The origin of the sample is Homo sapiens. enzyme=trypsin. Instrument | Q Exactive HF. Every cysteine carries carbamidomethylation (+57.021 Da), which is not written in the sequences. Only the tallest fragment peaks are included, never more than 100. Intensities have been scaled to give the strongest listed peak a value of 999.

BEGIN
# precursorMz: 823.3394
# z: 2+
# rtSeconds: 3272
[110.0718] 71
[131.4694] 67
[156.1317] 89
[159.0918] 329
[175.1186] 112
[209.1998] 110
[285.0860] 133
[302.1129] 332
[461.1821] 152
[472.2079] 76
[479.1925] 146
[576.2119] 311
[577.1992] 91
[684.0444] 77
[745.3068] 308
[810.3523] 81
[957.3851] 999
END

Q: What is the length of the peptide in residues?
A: 13 residues in total.

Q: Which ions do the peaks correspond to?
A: H immonium 110.0718; W immonium 159.0918; y(1) 175.1186; int. WD 302.1129; b(3) 461.1821; y(3) 472.2079; y(8)++ 479.1925; b(4) 576.2119; y(6) 745.3068; y(8) 957.3851

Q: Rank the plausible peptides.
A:
1) [Gln->pyro-Glu]-QYWDIPDGTDCHR, very high

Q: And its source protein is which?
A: NADH dehydrogenase [ubiquinone] 1 alpha subcomplex subunit 11 (NDUFA11, Q86Y39), residues 8 to 20.